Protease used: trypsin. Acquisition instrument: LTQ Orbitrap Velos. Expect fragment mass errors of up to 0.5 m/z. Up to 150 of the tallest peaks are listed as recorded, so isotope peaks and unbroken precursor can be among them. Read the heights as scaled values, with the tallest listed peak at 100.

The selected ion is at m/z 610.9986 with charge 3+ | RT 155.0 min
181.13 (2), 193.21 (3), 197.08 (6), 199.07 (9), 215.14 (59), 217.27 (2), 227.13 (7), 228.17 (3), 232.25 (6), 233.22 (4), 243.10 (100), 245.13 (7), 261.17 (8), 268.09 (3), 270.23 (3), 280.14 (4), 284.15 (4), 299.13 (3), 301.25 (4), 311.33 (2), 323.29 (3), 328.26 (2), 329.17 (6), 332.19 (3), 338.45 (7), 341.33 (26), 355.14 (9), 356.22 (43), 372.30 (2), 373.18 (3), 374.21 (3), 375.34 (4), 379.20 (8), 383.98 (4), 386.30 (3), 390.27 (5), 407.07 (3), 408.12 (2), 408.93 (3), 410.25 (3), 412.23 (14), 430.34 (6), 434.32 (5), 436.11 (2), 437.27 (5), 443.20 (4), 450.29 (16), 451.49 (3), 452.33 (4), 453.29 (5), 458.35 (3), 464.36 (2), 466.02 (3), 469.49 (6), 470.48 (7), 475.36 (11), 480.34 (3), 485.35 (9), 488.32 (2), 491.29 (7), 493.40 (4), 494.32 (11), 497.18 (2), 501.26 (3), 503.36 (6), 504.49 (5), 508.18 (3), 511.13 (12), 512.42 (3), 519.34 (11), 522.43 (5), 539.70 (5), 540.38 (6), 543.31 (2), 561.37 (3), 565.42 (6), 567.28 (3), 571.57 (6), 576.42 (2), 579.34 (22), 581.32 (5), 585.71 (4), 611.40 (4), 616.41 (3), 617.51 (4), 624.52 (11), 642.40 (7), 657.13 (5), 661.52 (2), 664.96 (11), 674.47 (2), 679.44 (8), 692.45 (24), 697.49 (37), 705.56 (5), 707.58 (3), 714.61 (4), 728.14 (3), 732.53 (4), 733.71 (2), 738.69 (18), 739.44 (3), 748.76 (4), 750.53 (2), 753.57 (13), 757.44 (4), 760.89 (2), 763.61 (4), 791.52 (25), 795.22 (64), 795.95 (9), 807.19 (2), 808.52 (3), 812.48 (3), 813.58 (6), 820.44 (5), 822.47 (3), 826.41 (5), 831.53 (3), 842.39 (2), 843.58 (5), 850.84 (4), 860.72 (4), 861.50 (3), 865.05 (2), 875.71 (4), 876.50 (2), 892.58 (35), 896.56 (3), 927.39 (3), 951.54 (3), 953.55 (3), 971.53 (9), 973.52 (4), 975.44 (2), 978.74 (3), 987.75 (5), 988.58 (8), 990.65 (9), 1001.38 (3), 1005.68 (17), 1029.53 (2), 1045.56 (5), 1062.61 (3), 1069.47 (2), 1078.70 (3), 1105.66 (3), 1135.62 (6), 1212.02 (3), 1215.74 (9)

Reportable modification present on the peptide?
No, none to report.

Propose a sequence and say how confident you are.
LELFLPEEYPMKPPK, secure

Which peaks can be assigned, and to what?
a2 215.14; b2 243.10; y3 341.33; b3 356.22; a4 475.36; b4-H2O 485.35; b4 503.36; y11++ 664.96; y6 697.49; y12++ 738.69; y13++ 795.22; b8 971.53; y10 1215.74

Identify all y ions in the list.
y3, y6, y10, y11, y12 and y13.

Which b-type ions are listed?
b2, b3, b4 and b8.